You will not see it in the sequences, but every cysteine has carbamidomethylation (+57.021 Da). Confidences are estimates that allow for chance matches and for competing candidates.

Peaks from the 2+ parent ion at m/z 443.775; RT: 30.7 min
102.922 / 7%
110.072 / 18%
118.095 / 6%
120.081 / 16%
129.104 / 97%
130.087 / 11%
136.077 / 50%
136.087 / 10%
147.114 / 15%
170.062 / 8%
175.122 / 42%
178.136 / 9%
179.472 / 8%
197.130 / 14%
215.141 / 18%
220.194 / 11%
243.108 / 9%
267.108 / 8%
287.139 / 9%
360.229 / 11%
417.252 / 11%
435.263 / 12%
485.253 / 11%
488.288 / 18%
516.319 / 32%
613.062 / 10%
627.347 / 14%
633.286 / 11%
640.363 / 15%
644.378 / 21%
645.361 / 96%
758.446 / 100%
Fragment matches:
758.446 y6
645.361 y5
175.122 y1
516.319 y4
627.347 y5-H2O
435.263 p-NH3^2+
417.252 y3
287.139 y2-NH3
Shortlist:
1. KLEVLER (confidence 0.75)
2. KLEVIER (confidence 0.25)
These differ only by I and L, which have the same mass.
Neutral mass: 885.535 Da

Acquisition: Protease: trypsin. Instrument used: Orbitrap Fusion Lumos. Fragmentation used: HCD.